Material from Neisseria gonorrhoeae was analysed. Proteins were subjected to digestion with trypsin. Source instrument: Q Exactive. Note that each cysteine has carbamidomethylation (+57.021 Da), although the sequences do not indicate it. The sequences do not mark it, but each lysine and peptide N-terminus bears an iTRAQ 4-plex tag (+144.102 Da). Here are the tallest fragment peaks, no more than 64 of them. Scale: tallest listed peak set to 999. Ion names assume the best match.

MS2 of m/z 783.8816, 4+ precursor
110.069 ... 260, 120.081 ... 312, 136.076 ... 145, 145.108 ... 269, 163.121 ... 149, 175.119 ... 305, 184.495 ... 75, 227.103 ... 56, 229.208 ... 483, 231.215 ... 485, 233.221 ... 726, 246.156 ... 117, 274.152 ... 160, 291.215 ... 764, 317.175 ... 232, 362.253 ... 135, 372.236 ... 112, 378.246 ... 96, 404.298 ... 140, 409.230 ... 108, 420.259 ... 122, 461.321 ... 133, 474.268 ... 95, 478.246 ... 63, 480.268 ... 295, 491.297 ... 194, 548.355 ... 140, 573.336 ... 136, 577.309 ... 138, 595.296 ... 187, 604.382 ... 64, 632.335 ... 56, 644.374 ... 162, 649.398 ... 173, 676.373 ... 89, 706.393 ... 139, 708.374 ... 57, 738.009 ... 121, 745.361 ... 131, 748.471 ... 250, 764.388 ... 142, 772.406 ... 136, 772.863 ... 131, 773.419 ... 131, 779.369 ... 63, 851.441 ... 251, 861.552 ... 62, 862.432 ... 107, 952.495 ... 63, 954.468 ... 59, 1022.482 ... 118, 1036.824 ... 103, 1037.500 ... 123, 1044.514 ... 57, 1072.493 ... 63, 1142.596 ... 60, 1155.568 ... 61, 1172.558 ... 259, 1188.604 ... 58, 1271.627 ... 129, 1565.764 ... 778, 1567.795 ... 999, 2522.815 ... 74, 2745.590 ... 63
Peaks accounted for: 175.119 (y1 +R), 409.230 (y3 +PH), 480.268 (y4 +A), 595.296 (y5 +D), 708.374 (y6 +L), 274.152 (b1 +E), 478.246 (b3 +FG), 577.309 (b4 +V), 676.373 (b5 +V), 862.432 (b7 +EG), 246.156 (a1), 110.069 (H immonium), 120.081 (F immonium), 136.076 (Y immonium), 145.108 (whole tag)
Top candidate: EFGVVEGLM[Oxidation]TTIHAYTGDQNTLDAPHR
Match confidence: 0.90
PTMs: oxidation on M9
Elemental formula: C133[13C]3H210N37[15N]O45S
Calculated mass: 3131.5104 Da
Backbone bonds with an ion: 10 of 26
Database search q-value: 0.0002
Measured neutral mass: 3131.497 Da
Order taken from the database: F2-G3, E6-G7, L8-T21, P25-H26